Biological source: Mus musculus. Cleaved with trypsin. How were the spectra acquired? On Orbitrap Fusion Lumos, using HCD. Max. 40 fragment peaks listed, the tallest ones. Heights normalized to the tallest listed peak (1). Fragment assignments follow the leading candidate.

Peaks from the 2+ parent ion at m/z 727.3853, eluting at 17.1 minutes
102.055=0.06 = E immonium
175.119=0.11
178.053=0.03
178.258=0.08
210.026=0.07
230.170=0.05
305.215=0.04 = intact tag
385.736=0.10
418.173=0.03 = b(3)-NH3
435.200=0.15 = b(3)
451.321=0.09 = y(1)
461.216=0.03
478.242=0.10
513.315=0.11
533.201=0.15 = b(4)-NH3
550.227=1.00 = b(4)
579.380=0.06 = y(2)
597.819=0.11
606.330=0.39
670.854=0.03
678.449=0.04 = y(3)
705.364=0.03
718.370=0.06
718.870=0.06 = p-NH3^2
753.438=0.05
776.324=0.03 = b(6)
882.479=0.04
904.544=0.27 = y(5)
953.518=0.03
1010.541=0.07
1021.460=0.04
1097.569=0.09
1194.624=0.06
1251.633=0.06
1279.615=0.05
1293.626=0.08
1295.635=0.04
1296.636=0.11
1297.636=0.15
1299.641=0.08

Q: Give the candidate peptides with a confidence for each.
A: RYDDPEVQK[TMTpro] (confidence 99%)

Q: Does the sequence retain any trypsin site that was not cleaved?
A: 1 left uncut: after R1.

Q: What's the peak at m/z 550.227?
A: The peak at m/z 550.227 is b(4): the first 4 residues (RYDD), charge 1+.